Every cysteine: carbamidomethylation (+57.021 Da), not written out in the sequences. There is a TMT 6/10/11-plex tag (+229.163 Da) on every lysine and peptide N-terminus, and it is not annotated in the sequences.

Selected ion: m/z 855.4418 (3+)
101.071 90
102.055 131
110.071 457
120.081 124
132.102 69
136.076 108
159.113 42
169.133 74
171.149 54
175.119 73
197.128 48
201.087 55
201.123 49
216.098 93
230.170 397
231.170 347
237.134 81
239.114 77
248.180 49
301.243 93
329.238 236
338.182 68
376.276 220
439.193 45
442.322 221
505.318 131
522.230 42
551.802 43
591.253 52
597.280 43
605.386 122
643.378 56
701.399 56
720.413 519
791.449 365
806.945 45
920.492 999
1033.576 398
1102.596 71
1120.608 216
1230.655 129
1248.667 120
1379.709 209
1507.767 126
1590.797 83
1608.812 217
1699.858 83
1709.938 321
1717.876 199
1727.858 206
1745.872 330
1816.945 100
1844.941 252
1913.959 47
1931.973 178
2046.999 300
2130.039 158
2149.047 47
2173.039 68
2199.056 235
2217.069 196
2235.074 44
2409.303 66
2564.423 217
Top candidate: VLYDAELSQMQTHVSDTSVVL (0.99)
Molecular formula: C109[13C]4H183N26[15N]O38S | Monoisotopic mass: 2563.3043 Da | Explained intensity: 79% | Backbone bonds with an ion: 19 of 20 | Source protein: Keratin, type II cytoskeletal 4 (KRT4, P19013) | Position in protein: 274-294 | Neutral mass: 2563.304 Da | Specificity: one end was not made by the enzyme | Residues whose order the peaks leave open: T17-S18
Labelled peaks:
imm. Q: 101.071
imm. E: 102.055
imm. H: 110.071
y1: 132.102
imm. Y: 136.076
int AE: 201.087
int LS: 201.123
int SQ: 216.098
tag ion: 230.170
y2: 231.170
int HV: 237.134
int TH: 239.114
a1: 301.243
b1: 329.238
int THV: 338.182
int HVSD: 439.193
b2: 442.322
b3: 605.386
b4: 720.413
b5: 791.449
b6: 920.492
b7: 1033.576
b8-H2O: 1102.596
b8: 1120.608
b9-H2O: 1230.655
b9: 1248.667
b10: 1379.709
b11: 1507.767
b12-H2O: 1590.797
b12: 1608.812
a13: 1717.876
b13-H2O: 1727.858
b13: 1745.872
a14: 1816.945
b14: 1844.941
b15-H2O: 1913.959
b15: 1931.973
b16: 2046.999
b17-H2O: 2130.039
b18-H2O: 2217.069
b18: 2235.074

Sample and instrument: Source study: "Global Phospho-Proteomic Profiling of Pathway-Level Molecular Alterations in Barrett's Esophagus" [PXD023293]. The origin of the sample is Homo sapiens. Experimental condition: material: esophageal biopsy; multiplexed: Barrett's esophagus, paired adjacent normal and non-Barrett's control biopsies. Proteins were digested with trypsin. Instrument for these spectra: Q Exactive HF-X. Fragments with a clear isotope pattern were recalculated as singly charged ions.